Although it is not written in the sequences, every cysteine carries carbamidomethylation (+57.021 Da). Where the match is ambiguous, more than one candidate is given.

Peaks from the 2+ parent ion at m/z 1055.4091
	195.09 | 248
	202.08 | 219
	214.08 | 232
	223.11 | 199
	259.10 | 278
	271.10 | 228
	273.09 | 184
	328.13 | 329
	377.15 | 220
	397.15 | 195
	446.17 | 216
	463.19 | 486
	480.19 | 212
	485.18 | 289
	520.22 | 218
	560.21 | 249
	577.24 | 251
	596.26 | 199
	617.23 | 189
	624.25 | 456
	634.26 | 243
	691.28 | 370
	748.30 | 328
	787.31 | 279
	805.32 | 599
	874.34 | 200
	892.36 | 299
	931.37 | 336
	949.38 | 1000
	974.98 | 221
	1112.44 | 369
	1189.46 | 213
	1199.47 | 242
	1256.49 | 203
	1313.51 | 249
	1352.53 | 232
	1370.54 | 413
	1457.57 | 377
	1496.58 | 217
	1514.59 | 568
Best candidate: GSGGSSYGSGGGSYGSGGGGGGHGSY (confidence 0.99)
Explained intensity: 71%
Cleavages seen: 18 of 25
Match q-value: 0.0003
Protein: Keratin, type II cytoskeletal 1 (KRT1, P04264)
Location: 553-578
Order not fixed by the main ion series: G1-G3, S5-Y7, H23-Y26
Peaks accounted for: {"y4+": 463.19, "y5+": 520.22, "y6+": 577.24, "y7+": 634.26, "y8+": 691.28, "y9+": 748.30, "y10+": 805.32, "y11+": 892.36, "y12+": 949.38, "y13+": 1112.44, "y14+": 1199.47, "y15+": 1256.49, "y16+": 1313.51, "y17+": 1370.54, "y18+": 1457.57, "y19+": 1514.59, "b3+": 202.08, "b4+": 259.10, "y10-H2O+": 787.31, "y11-H2O+": 874.34, "y12-H2O+": 931.37, "y17-H2O+": 1352.53, "y19-H2O+": 1496.58, "b5-H2O+": 328.13, "int GH": 195.09}

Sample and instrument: Species of origin: Caenorhabditis elegans. Recorded for this sample: strain: syp-4::ha(ie29); gfp::cosa-1(meIs8); genotype: HA-tagged SYP-4, GFP-tagged COSA-1; material: meiotic nuclei from germline; time: young adult (48 hours after L1); medium: peptone-enriched nematode growth medium with E. coli OP50; treatment: bait: anti-HA antibody (SYP-4::HA); extract: anti-HA immunoprecipitation, in-gel digestion. The proteins were cleaved with chymotrypsin.